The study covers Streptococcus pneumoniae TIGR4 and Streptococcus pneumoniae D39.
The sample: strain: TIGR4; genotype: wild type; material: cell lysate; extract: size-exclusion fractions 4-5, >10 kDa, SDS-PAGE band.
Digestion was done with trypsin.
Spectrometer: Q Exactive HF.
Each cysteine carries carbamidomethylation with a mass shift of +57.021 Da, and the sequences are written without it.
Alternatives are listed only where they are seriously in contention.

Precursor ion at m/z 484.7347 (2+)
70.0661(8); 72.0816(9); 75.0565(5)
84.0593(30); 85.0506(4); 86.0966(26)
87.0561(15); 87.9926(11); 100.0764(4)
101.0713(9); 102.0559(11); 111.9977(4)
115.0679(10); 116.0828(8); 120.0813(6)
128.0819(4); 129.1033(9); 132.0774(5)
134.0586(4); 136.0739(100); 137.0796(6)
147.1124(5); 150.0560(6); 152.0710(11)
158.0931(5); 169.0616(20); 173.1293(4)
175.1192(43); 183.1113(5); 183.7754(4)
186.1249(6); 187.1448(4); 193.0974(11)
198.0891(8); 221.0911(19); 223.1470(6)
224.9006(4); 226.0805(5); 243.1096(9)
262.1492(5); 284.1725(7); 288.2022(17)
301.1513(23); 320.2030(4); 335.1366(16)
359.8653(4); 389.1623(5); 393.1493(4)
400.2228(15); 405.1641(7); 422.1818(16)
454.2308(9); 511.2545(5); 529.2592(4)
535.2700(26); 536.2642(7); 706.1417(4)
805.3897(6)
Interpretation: YGNVLCSR
Confidence: 99%
Also possible: none close
Modified residues: only the fixed ones
Formula: C40H65N13O13S
Calculated monoisotopic mass: 967.4546 Da
Error: +0.3 ppm
Bond coverage: 7 of 7
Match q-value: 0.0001
Protein: UDP-glucose 4-epimerase (cap4J, A0A0H2UNF8)
Species: Streptococcus pneumoniae
Observed mass: 967.455 Da
Order taken from the database: none
Fragment ions: immonium V = 72.0816, immonium L/I = 86.0966, immonium N = 87.0561, immonium Y = 136.0739, y1-NH3 = 158.0931, y1 = 175.1192, a2 = 193.0974, b2 = 221.0911, y2 = 262.1492, b3 = 335.1366, y3 = 422.1818, y4 = 535.2700, y7 = 805.3897